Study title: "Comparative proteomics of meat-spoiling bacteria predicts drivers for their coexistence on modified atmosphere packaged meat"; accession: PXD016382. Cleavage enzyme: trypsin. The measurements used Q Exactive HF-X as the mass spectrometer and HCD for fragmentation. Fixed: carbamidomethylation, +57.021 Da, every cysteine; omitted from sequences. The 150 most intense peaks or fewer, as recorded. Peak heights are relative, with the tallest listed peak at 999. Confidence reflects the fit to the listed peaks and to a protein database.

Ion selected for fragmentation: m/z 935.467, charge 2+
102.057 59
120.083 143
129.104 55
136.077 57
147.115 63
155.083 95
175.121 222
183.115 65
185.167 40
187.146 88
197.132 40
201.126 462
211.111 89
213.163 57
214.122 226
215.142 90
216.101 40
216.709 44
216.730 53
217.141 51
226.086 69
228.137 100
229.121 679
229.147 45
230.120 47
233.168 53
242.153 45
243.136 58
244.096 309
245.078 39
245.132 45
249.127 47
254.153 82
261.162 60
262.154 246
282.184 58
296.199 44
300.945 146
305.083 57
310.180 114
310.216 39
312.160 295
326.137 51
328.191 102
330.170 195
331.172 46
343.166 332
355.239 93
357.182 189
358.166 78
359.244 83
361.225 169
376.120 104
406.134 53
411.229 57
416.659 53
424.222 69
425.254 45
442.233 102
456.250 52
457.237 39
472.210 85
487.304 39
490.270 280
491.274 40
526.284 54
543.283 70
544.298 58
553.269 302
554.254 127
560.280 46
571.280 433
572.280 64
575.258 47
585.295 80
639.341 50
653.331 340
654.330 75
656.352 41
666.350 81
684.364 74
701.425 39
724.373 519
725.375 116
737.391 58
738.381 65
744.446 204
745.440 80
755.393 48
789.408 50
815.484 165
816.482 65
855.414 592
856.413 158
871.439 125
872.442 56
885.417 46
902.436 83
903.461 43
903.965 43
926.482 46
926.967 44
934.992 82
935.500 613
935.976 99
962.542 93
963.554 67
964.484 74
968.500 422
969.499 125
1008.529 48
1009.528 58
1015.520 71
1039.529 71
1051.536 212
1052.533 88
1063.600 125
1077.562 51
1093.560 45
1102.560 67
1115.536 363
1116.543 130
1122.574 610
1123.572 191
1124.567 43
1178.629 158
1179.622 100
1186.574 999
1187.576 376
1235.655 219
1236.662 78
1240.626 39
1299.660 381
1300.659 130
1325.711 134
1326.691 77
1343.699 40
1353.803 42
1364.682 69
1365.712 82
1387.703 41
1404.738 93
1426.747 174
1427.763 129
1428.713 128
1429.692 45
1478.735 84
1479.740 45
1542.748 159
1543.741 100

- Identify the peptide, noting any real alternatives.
  * EVVNEIAM(ox)LMAYEVSR	confident

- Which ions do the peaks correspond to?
  102.06 a1
136.08 Y immonium
175.12 y1
201.13 a2
211.11 b2-H2O
214.12 int. VN
215.14 int. EI-CO
216.10 int. NE-CO
226.09 int. NE-H2O
229.12 b2
243.14 int. EI
244.10 int. NE
262.15 y2
310.18 b3-H2O
328.19 b3
343.17 int. VNE
357.18 int. NEI
361.23 y3
424.22 b4-H2O
442.23 b4
456.25 int. VNEI
490.27 y4
491.27 y4 M+1
543.28 a5
553.27 b5-H2O
554.25 b5-NH3
571.28 b5
572.28 b5 M+1
653.33 y5
654.33 y5 M+1
666.35 b6-H2O
684.36 b6
724.37 y6
725.38 y6 M+1
737.39 b7-H2O
738.38 b7-NH3
855.41 y7
856.41 y7 M+1
885.42 b8-NH3
902.44 b8
968.50 y8
969.50 y8 M+1
1015.52 b9
1051.54 y9-CH4SO
1052.53 y9-CH4SO M+1
1115.54 y9
1116.54 y9 M+1
1122.57 y10-CH4SO
1123.57 y10-CH4SO M+1
1124.57 y10-CH4SO M+2
1186.57 y10
1187.58 y10 M+1
1235.66 y11-CH4SO
1236.66 y11-CH4SO M+1
1299.66 y11
1300.66 y11 M+1
1428.71 y12
1542.75 y13
1543.74 y13 M+1

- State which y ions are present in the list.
  y1, y2, y3, y4, y5, y6, y7, y8, y9, y10, y11, y12 and y13.

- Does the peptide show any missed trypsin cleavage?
  Missed cleavages: none.

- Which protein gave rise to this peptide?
  Uracil phosphoribosyltransferase (upp, A0A2R7ZYI6, Carnobacterium divergens), residues 31 to 46 (not unique: other genes encoding it, 1).

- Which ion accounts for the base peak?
  The ion y10 accounts for m/z 1186.574: the last 10 residues (AMLMAYEVSR), charge 1+.